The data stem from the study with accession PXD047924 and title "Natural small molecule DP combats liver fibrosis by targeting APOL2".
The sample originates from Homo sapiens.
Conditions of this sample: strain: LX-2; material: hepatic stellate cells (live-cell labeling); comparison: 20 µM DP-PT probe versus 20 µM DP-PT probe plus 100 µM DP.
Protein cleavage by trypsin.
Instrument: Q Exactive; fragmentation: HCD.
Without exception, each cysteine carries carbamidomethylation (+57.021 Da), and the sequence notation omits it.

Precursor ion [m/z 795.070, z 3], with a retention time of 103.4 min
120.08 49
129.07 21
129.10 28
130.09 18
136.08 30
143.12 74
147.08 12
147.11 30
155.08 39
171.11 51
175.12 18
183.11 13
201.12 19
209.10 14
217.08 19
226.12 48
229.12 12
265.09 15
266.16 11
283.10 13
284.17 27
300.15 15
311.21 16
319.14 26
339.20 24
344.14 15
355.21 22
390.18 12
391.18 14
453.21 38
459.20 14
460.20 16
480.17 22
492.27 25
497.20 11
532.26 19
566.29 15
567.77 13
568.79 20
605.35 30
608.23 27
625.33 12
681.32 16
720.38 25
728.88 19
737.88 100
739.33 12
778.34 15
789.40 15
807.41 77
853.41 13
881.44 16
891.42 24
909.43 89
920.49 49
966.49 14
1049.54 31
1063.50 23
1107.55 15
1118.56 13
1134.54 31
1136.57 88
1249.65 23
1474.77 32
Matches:
* AVEH(+15.99)LDDLPGALSELSDLHAHK, 90%
Mods: oxidation on H4 | Matched intensity: 82% | Cleavages seen: 18 of 21 | Protein match: Hemoglobin subunit alpha (HBA, P01966) | Protein positions: 70-91 | Taxon: Bos taurus
Fragment annotation:
120.08 49 n/a
129.07 21 internal GA
129.10 28 y(1)-H2O+
130.09 18 y(1)-NH3+
136.08 30 n/a
143.12 74 a(2)+
147.08 12 n/a
147.11 30 y(1)+
155.08 39 internal PG
171.11 51 b(2)+
175.12 18 n/a
183.11 13 internal LS-H2O
201.12 19 internal LS
209.10 14 internal HA
217.08 19 internal SE
226.12 48 internal PGA
229.12 12 internal VE
265.09 15 internal EH(+15.99)-H2O
266.16 11 y(2)-H2O+
283.10 13 internal EH(+15.99)
284.17 27 y(2)+
300.15 15 b(3)+
311.21 16 n/a
319.14 26 n/a
339.20 24 internal LPGA
344.14 15 internal LDD
355.21 22 y(3)+
390.18 12 n/a
391.18 14 n/a
453.21 38 b(4)+
459.20 14 n/a
460.20 16 n/a
480.17 22 n/a
492.27 25 y(4)+
497.20 11 internal H(+15.99)LDD
532.26 19 b(10)++
566.29 15 b(5)+
567.77 13 b(11)++
568.79 20 y(10)++
605.35 30 y(5)+
608.23 27 n/a
625.33 12 y(11)++
681.32 16 b(6)+
720.38 25 y(6)+
728.88 19 y(14)-H2O++
737.88 100 y(14)++
739.33 12 n/a
778.34 15 b(7)-H2O+
789.40 15 p-NH3+++
807.41 77 y(7)+
853.41 13 n/a
881.44 16 a(8)+
891.42 24 b(8)-H2O+
909.43 89 b(8)+
920.49 49 y(8)+
966.49 14 n/a
1049.54 31 y(9)+
1063.50 23 b(10)+
1107.55 15 n/a
1118.56 13 y(10)-H2O+
1134.54 31 b(11)+
1136.57 88 y(10)+
1249.65 23 y(11)+
1474.77 32 y(14)+